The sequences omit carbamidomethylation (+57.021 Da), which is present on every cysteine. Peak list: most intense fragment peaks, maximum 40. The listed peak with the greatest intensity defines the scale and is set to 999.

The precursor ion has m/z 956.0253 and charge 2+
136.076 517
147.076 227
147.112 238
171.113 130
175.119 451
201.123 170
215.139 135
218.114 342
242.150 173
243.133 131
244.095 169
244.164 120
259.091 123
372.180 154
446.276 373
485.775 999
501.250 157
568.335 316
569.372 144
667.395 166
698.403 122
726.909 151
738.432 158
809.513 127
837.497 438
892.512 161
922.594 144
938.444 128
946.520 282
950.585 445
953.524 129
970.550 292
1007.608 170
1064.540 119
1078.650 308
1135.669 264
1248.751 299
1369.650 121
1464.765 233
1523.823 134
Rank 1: RPVNTVAVLGAGLM(+15.99)GAGIAQ (prob. 99%)
Calculated monoisotopic mass: 1910.0408 Da | Share of listed intensity explained: 41% | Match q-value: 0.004 | Termini: one end was not made by the enzyme
Identified fragments:
147.08 → y(1) +Q
218.11 → y(2) +A
667.40 → b(6)
738.43 → b(7) +A
837.50 → b(8) +V
950.59 → b(9) +L
1007.61 → b(10) +G
1078.65 → b(11) +A
1135.67 → b(12) +G
568.34 → b(12)++
1248.75 → b(13) +L
698.40 → b(14)++ +M(+15.99)
726.91 → b(15)++ +G
1523.82 → b(16) +A
922.59 → a(9)
242.15 → int LGA

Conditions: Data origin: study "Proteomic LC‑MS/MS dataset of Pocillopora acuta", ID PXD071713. The sample originates from Pocillopora acuta. Conditions of this sample: material: whole larvae (pool of 10); time: stage 4 settler. Proteolytic enzyme: trypsin. Instrument: Q Exactive HF; fragmentation: HCD.